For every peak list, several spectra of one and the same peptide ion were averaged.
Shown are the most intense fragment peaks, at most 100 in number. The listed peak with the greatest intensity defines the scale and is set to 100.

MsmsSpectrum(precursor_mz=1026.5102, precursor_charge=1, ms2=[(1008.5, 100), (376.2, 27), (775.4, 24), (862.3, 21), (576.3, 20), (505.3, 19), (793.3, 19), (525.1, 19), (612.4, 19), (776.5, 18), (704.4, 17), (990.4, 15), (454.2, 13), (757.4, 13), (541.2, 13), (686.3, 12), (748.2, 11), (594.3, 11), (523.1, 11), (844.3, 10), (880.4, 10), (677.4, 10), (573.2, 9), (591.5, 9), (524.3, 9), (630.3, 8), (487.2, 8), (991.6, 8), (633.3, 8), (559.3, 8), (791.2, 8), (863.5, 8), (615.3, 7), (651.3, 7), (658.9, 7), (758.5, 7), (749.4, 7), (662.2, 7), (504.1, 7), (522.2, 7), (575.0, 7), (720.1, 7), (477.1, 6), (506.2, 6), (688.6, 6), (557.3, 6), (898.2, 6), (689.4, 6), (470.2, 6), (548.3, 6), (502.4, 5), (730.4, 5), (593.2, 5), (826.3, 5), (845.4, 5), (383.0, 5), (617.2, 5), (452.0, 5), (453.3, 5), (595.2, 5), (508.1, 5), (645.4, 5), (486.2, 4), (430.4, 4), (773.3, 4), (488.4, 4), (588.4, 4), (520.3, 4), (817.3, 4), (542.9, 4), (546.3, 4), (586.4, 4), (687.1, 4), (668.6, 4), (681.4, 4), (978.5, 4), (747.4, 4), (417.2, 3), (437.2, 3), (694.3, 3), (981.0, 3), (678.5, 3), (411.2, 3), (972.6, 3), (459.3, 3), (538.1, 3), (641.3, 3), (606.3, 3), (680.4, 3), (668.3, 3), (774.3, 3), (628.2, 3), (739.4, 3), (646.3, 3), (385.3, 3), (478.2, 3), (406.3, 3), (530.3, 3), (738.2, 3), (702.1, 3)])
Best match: YSSLAEAASK (0.99)
PTMs: none | Elemental formula: C44H71N11O17 | Share of listed intensity explained: 33% | Bond coverage: 5 of 9 | From protein: Carbonic anhydrase 1 (CA1, P00915) | Position in protein: 129-138 | Order taken from the database: Y1-L4
Fragment ions:
376.2	y4
487.2	y5-H2O
505.3	y5
506.2	y5 isotope
576.3	y6
704.4	b7-H2O
775.4	b8-H2O
793.3	b8
862.3	b9-H2O
880.4	b9
1008.5	parent-H2O

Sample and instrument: Species of origin: Homo sapiens. Fragmentation | CID. Low-resolution MS/MS; allow 0.5 m/z on fragment masses.